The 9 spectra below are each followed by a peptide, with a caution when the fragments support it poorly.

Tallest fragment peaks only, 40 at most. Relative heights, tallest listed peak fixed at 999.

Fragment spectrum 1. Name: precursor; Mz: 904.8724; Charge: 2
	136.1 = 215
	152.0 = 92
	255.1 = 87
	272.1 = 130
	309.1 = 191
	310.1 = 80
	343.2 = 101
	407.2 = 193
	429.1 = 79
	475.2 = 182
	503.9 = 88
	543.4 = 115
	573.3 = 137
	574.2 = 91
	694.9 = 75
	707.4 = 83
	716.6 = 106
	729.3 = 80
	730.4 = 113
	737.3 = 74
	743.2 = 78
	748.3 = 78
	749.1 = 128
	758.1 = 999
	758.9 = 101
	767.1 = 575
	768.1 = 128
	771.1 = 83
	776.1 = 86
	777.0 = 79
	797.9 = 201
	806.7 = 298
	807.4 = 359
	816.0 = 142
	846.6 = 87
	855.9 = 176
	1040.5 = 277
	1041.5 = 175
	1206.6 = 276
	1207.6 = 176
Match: none found
Precursor neutral mass: 1807.730 Da

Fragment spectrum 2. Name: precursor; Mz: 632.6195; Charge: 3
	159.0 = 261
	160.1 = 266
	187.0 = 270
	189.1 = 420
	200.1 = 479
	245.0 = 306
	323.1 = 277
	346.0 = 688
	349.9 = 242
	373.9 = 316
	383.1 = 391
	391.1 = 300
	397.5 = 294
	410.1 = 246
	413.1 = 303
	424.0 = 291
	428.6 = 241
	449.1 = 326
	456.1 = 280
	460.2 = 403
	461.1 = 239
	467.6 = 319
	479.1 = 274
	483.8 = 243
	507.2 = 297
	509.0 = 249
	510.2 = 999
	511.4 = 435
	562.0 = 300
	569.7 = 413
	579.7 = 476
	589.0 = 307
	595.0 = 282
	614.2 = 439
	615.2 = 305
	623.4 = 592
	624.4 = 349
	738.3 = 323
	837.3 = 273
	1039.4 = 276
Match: S[Phospho]FENISVDSVDLPHEK
How sure: 0.90
Runners-up: SFENIS[Phospho]VDSVDLPHEK, 0.05
Precursor mass error: +0.9 ppm | Intensity explained: 34% | Bond coverage: 7 of 15 | Taxon: Mus musculus | Precursor neutral mass: 1894.837 Da
Identified fragments, taking the likeliest candidate:
- 413.1: y_3
- 460.2: b_4-H3PO4
- 479.1: y_13-H2O 3+
- 510.2: y_4
- 511.4: y_4 13C
- 569.7: y_10 2+
- 579.7: b_10 2+
- 623.4: y_5
- 738.3: y_6
- 837.3: y_7
- 1039.4: y_9

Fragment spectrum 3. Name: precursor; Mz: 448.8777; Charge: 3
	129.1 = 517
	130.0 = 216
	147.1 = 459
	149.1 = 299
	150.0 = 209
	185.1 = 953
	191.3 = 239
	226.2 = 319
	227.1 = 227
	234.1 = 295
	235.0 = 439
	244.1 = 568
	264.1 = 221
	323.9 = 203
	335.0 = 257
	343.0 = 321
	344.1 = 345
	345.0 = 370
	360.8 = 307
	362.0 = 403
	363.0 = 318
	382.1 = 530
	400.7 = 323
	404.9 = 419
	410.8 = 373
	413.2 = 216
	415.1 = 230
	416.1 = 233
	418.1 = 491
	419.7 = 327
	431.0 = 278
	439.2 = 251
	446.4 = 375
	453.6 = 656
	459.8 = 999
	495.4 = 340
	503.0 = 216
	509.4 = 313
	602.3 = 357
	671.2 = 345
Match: not identified
Precursor neutral mass: 1343.611 Da

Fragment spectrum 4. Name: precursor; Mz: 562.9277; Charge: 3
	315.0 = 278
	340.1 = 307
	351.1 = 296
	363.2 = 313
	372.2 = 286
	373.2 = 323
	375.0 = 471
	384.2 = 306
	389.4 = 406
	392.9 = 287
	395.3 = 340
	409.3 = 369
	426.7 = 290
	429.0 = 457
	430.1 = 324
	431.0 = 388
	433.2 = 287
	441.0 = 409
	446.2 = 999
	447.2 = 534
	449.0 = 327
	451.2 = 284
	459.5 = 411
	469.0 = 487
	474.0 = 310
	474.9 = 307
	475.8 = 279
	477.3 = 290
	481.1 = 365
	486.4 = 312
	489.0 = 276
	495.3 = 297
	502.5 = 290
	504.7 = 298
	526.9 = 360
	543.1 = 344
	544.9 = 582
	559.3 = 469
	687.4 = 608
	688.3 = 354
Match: no peptide assigned
Precursor neutral mass: 1685.761 Da

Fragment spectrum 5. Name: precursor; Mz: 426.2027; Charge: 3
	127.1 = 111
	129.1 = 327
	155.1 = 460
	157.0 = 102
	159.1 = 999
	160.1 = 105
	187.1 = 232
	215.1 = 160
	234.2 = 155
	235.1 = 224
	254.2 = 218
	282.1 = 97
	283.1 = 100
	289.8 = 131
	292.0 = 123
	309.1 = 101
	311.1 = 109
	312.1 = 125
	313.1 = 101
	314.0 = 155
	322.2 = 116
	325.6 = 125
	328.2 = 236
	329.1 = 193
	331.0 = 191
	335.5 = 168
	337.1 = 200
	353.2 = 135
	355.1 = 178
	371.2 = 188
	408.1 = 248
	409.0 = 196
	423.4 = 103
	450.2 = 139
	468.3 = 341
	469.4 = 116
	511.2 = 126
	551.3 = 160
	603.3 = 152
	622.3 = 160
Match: S[Phospho]VPGVTSTPHSK
How sure: 0.55
Runners-up: SVPGVTST[Phospho]PHSK, 0.15; SVPGVT[Phospho]STPHSK, 0.10; SVPGVTS[Phospho]TPHSK, 0.10
Taxon: Mus musculus | Precursor neutral mass: 1275.586 Da
Identified fragments, taking the likeliest candidate:
- 129.1: y_1-H2O
- 234.2: y_2
- 311.1: b_6 2+
- 353.2: y_3-H2O
- 371.2: y_3
- 468.3: y_4
- 469.4: y_4 13C
- 551.3: y_5-H2O

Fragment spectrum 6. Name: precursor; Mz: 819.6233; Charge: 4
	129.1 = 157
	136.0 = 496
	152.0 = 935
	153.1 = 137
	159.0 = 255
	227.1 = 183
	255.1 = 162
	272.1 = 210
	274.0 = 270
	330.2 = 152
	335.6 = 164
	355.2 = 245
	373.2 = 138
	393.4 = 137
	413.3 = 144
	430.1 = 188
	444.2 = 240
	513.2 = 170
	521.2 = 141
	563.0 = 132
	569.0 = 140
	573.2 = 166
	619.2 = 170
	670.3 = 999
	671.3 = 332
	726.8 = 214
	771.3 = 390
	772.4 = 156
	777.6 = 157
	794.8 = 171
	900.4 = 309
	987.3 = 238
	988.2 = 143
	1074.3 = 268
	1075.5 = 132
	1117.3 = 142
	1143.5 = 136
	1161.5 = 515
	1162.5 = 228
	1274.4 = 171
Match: no peptide assigned
Precursor neutral mass: 3274.464 Da

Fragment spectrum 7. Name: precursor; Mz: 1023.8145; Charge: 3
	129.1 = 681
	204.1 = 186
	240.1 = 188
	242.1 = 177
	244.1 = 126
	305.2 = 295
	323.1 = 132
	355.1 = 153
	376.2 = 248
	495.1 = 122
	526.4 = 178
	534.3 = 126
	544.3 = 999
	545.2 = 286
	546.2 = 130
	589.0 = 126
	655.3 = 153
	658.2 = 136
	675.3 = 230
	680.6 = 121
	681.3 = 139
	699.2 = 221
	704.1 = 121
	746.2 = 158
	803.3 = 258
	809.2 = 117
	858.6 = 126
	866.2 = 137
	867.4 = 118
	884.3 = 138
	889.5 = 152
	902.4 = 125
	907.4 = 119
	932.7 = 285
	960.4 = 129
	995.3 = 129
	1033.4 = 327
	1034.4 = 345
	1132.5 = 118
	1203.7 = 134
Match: unknown
Precursor neutral mass: 3068.422 Da

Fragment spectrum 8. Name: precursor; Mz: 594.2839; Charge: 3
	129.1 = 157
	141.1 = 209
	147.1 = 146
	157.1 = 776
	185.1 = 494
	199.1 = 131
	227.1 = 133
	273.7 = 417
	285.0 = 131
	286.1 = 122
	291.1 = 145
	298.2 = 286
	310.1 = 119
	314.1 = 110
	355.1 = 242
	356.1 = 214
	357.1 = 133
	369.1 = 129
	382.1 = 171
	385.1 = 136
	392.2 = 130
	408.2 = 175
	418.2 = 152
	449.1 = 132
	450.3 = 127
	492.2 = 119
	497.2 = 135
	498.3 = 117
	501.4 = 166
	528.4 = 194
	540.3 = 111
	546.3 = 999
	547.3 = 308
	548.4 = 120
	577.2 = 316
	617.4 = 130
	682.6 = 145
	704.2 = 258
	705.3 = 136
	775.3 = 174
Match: ALLATET[Phospho]PEASAPGTSGK
How sure: 0.85
Runners-up: ALLAT[Phospho]ETPEASAPGTSGK, 0.15
Precursor mass error: +0.4 ppm | Intensity explained: 57% | Bond coverage: 11 of 17 | Taxon: Mus musculus | Precursor neutral mass: 1779.830 Da
Identified fragments, taking the likeliest candidate:
- 129.1: y_1-H2O
- 147.1: y_1
- 157.1: a_2
- 185.1: b_2
- 273.7: y_6 2+
- 291.1: y_3
- 298.2: b_3
- 392.2: y_4
- 449.1: y_5
- 501.4: y_11 2+
- 546.3: y_6
- 547.3: y_6 13C
- 617.4: y_7
- 704.2: y_8
- 705.3: y_8 13C
- 775.3: y_9

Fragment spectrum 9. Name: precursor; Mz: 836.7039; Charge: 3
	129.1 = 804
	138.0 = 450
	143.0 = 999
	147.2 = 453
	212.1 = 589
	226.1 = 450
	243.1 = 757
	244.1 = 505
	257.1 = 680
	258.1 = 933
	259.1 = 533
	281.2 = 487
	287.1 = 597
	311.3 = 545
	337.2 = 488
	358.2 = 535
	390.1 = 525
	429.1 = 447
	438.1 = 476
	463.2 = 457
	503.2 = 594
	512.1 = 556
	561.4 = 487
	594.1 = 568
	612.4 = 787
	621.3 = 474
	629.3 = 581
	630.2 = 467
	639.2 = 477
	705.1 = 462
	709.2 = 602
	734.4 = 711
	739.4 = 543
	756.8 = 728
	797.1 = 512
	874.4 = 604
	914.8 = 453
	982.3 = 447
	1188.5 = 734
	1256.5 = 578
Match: AAGSAQGSNQAPNS[Phospho]PSEGNSLLDQK
How sure: 0.45
Runners-up: AAGSAQGS[Phospho]NQAPNSPSEGNSLLDQK, 0.25; AAGSAQGSNQAPNSPS[Phospho]EGNSLLDQK, 0.20
Taxon: Mus musculus | Precursor neutral mass: 2507.090 Da
Identified fragments, taking the likeliest candidate:
- 143.0: b_2
- 147.2: y_1
- 257.1: y_2-H2O
- 287.1: b_4
- 358.2: b_5
- 390.1: y_3
- 503.2: y_4
- 612.4: b_14-H3PO4 2+
- 874.4: y_8

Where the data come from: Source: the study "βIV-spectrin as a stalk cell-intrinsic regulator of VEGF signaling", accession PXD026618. The analysed material came from Mus musculus. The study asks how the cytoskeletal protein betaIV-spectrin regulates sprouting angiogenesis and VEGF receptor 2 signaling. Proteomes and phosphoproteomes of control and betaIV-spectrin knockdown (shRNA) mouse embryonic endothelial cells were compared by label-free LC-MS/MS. These spectra were measured on Orbitrap Fusion Lumos. Fragments were measured at unit resolution, so match them within 0.5 m/z.